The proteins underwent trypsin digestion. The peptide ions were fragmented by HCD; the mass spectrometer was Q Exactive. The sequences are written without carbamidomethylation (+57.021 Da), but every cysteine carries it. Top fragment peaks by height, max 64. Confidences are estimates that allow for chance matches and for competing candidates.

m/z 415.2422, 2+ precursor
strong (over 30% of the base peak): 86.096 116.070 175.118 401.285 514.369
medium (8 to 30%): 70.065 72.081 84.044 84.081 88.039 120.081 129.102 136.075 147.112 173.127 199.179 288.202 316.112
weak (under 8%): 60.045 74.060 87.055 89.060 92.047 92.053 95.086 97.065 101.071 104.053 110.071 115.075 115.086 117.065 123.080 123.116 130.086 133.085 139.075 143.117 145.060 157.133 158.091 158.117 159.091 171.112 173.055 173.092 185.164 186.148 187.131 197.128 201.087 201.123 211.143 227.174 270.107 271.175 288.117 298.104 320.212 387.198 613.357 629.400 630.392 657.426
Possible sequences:
1) DGE(+14.02)IILR (probable)
Formula: C36H64N10O12; Monoisotopic mass: 828.4705 Da; Intensity explained: 49%; Observed mass: 828.470 Da; Order not fixed by the main ion series: D1-G2
Matched peaks: 86.10: immonium L/I, 88.04: a1, 145.06: a2, 158.09: y1-NH3, 173.06: b2, 173.09: int. GE(+14.02)-CO, 175.12: y1, 199.18: int. II-CO, 201.09: int. GE(+14.02), 227.17: int. II, 271.18: y2-NH3, 288.12: a3, 288.20: y2, 298.10: b3-H2O, 316.11: b3, 320.21: y5-H2O^2, 401.29: y3, 514.37: y4, 657.43: y5